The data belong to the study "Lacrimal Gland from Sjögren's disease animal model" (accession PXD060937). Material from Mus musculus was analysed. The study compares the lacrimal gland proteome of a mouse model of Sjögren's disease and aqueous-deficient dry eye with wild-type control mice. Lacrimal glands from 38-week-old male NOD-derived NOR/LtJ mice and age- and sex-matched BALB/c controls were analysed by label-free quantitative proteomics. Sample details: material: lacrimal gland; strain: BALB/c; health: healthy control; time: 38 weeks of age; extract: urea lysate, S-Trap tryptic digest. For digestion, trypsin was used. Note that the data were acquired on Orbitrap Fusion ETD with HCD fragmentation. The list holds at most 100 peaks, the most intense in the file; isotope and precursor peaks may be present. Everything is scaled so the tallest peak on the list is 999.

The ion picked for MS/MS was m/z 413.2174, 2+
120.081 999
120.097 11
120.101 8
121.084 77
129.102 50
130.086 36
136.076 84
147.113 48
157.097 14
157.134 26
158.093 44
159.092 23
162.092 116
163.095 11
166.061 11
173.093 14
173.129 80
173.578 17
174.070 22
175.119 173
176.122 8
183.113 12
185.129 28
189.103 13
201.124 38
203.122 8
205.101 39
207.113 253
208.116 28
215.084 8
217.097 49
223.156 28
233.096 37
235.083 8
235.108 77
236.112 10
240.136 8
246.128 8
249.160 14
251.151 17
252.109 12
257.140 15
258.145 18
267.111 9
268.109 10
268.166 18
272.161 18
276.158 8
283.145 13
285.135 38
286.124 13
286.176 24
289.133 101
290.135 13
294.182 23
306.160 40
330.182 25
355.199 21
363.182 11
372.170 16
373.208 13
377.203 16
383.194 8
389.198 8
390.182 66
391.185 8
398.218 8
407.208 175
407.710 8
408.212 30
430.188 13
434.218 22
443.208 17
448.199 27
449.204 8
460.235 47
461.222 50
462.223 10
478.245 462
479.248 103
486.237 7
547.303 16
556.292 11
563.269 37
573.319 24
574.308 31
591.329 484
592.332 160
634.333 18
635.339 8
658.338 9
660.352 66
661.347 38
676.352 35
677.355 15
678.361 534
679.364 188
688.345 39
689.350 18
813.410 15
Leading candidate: FSLATMR - 99%
Mods: none
Calculated mass: 824.4215 Da
Error: -1.5 ppm
Explained intensity: 80%
Observed mass: 824.420 Da
Order taken from the database: none
Peak assignments:
mz,ion
120.08,imm F
121.08,imm F iso1
157.13,internal LA-CO
158.09,y1-NH3
173.09,internal AT
173.13,internal SL-CO
175.12,y1
176.12,y1 iso1
183.11,internal SL-H2O
185.13,internal LA
201.12,internal SL
205.10,internal TM-CO
207.11,a2
208.12,a2 iso1
215.08,internal TM-H2O
217.10,b2-H2O
233.10,internal TM
235.11,b2
236.11,b2 iso1
268.17,internal LAT-H2O
272.16,internal SLA
286.18,internal LAT
289.13,y2-NH3
290.14,y2-NH3 iso1
306.16,y2
330.18,b3-H2O
373.21,internal SLAT
389.20,y3-H2O
390.18,y3-NH3
391.19,y3-NH3 iso1
407.21,y3
408.21,y3 iso1
460.24,y4-H2O
461.22,y4-NH3
462.22,y4-NH3 iso1
478.25,y4
479.25,y4 iso1
573.32,y5-H2O
574.31,y5-NH3
591.33,y5
592.33,y5 iso1
660.35,y6-H2O
678.36,y6
679.36,y6 iso1